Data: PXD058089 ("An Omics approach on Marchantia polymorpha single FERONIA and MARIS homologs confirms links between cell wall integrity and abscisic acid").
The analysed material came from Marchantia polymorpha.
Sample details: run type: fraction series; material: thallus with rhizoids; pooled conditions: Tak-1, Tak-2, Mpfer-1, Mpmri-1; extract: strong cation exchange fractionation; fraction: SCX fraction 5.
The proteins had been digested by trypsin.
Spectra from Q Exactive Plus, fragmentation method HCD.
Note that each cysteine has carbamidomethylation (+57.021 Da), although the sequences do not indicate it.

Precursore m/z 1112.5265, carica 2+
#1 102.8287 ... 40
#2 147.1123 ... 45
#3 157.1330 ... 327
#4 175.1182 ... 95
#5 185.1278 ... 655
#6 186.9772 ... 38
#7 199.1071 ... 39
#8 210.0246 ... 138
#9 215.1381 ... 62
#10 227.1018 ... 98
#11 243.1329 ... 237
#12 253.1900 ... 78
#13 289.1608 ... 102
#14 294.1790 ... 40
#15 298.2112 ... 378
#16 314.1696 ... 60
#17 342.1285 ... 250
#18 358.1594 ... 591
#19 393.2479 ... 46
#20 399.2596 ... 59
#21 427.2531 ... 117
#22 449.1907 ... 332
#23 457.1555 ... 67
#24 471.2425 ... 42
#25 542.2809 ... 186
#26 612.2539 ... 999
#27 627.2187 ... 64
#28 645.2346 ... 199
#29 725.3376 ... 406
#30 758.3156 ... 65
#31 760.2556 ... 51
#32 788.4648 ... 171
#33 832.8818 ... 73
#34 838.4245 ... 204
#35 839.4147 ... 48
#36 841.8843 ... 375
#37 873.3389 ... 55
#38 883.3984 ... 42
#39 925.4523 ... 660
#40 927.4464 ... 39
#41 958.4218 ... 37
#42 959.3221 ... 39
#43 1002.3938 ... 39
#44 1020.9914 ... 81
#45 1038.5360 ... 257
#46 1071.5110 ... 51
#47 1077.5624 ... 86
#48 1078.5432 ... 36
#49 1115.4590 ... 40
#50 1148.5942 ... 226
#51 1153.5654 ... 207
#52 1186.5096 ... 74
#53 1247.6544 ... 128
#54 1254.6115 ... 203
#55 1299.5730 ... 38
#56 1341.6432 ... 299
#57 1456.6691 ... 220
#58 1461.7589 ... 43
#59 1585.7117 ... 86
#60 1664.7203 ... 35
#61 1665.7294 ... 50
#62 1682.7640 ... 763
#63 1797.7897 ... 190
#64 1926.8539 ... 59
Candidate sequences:
1. AILEDPEDSTDISLIYCNR [0.99]
Formula: C94H150N24O36S
Mass error: +0.9 ppm
Share of listed intensity explained: 82%
Bond coverage: 17 of 18
Protein's organism: Marchantia polymorpha
Precursor neutral mass: 2223.038 Da
Order taken from the database: A1-I2
Assigned peaks: a2 (157.1330), y1 (175.1182), b2 (185.1278), int. PE-CO (199.1071), int. LE-CO (215.1381), int. PE (227.1018), int. LE (243.1329), y2 (289.1608), b3 (298.2112), int. EDP (342.1285), int. LED (358.1594), a4 (399.2596), b4 (427.2531), y3 (449.1907), int. DPED (457.1555), int. ILED (471.2425), b5 (542.2809), y4 (612.2539), int. PEDSTD (645.2346), y5 (725.3376), y14-H2O++ (832.8818), y6 (838.4245), y14++ (841.8843), b8 (883.3984), y7 (925.4523), y8 (1038.5360), y9 (1153.5654), b11 (1186.5096), y10 (1254.6115), y11 (1341.6432), y12 (1456.6691), y13 (1585.7117), y14-NH3 (1665.7294), y14 (1682.7640), y15 (1797.7897)